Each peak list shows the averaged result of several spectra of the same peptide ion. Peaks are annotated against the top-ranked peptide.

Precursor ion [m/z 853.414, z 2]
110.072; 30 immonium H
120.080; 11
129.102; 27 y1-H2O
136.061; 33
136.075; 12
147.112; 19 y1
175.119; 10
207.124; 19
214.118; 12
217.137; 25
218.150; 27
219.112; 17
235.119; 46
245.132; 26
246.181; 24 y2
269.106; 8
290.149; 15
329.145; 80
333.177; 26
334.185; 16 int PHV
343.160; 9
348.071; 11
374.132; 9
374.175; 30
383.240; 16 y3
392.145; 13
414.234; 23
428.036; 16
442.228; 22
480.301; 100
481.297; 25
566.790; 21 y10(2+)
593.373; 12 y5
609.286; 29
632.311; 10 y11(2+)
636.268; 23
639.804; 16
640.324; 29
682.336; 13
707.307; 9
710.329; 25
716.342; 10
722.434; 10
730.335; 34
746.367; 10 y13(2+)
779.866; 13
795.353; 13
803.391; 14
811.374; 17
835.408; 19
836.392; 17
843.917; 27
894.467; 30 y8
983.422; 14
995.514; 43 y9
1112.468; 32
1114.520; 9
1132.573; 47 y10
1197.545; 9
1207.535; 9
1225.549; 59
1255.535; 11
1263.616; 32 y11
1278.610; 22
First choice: VN(+0.98)DIMHTGDEIPHVK, probability 0.99
Intensity explained: 23%
Bond coverage: 9 of 14
Protein: Arabinose 5-phosphate isomerase KdsD (kdsD, P45395)
Protein positions: 206-220
Organism: Escherichia coli
Order not shown by the fragments: V1-N2, D3-I4, G8-E10, I11-P12

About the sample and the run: Sample: Escherichia coli. Precursors were fragmented using HCD.